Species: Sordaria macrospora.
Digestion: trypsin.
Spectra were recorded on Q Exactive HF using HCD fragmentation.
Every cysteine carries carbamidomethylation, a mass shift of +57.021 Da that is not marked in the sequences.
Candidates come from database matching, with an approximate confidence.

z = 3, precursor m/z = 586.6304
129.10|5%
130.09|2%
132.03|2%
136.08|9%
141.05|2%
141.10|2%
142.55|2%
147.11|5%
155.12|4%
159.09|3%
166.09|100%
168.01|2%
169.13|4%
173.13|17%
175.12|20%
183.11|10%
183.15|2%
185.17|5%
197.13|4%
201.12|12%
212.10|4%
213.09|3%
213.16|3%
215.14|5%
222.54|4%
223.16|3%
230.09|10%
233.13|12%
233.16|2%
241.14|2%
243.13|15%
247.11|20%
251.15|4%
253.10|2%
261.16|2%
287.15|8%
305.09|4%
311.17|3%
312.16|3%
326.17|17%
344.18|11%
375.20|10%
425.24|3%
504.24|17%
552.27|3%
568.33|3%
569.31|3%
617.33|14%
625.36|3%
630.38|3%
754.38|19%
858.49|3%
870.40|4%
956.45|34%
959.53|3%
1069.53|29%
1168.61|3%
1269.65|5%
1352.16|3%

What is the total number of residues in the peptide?
It has 15 residues.

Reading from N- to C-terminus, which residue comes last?
The residue is arginine (R).

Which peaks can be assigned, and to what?
956.45 y(8)
1069.53 y(9)
247.11 b(2)
175.12 y(1)
754.38 y(6)
504.24 y(4)
326.17 IET-H2O internal
617.33 y(5)
344.18 IET internal
183.11 b(2)-CH4SO
375.20 y(3)
1269.65 y(11)
1168.61 y(10)
425.24 b(4)-CH4SO
625.36 b(6)-CH4SO

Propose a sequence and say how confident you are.
VM(ox)IETVISDHIEAER, 99%

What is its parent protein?
UDP-glucose 4-epimerase (SMACR_01166, A0A8S8ZHJ5), residues 161 to 175.